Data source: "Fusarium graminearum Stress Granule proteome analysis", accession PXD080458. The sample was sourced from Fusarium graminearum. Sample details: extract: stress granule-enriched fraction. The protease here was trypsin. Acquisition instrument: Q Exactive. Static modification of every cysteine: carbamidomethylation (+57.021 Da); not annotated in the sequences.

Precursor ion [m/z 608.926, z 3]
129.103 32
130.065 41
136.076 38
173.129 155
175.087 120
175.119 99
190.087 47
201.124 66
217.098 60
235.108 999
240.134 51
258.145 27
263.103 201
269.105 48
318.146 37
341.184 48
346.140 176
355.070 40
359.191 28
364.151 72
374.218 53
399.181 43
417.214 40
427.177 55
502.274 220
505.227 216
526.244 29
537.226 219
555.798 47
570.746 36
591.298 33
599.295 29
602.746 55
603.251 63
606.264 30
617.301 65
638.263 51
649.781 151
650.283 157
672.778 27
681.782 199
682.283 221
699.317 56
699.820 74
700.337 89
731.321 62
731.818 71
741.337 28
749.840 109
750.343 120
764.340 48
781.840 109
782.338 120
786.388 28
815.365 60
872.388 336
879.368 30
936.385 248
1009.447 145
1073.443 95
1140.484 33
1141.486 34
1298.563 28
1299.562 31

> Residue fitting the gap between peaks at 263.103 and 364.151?
The gap comes to 101.048. The residue that fits is threonine (T), residue mass 101.048.

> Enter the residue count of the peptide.
It has 16 residues.

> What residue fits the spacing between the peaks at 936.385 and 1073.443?
gap=137.058; residue=histidine (H); residue mass=137.059

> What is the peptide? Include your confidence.
DFTVSAMHGDM(ox)DQAQR, firm, 99%

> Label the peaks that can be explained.
- int. TV-CO, 173.129
- y_1, 175.119
- int. TV, 201.124
- a_2, 235.108
- int. VSA-H2O, 240.134
- int. VSA, 258.145
- b_2, 263.103
- int. MH, 269.105
- b_3-H2O, 346.140
- int. TVSA, 359.191
- b_3, 364.151
- y_3, 374.218
- int. SAMH, 427.177
- y_4, 502.274
- y_9-CH4SO(2+), 505.227
- y_9(2+), 537.226
- y_10-CH4SO(2+), 570.746
- y_5-H2O, 599.295
- y_10(2+), 602.746
- precursor-NH3(3+), 603.251
- y_11-CH4SO(2+), 606.264
- y_5, 617.301
- y_11(2+), 638.263
- y_12-CH4SO(2+), 649.781
- y_12-CH4SO(2+) 13C, 650.283
- y_12-H2O(2+), 672.778
- y_12(2+), 681.782
- y_12(2+) 13C, 682.283
- y_13-CH4SO(2+), 699.317
- y_13-CH4SO(2+) 13C, 699.820
- y_6-CH4SO, 700.337
- y_13(2+), 731.321
- y_13(2+) 13C, 731.818
- y_14-CH4SO(2+), 749.840
- y_14-CH4SO(2+) 13C, 750.343
- y_6, 764.340
- y_14(2+), 781.840
- y_14(2+) 13C, 782.338
- y_7-CH4SO, 815.365
- y_8-CH4SO, 872.388
- y_7, 879.368
- y_8, 936.385
- y_9-CH4SO, 1009.447
- y_9, 1073.443
- y_10-CH4SO, 1140.484
- y_10-CH4SO 13C, 1141.486
- y_12-CH4SO, 1298.563
- y_12-CH4SO 13C, 1299.562

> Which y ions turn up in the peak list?
y1, y3, y4, y5, y6, y7, y8, y9, y10, y11, y12, y13 and y14.

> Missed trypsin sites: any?
Count: 0.

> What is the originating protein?
ATP-dependent RNA helicase eIF4A (FUG_LOCUS477295, A0A2H3FMM2, Gibberella zeae), residues 286 to 301.

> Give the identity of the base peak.
Assignment for m/z 235.108: a_2, i.e. the first 2 residues (DF), charge 1+, minus CO.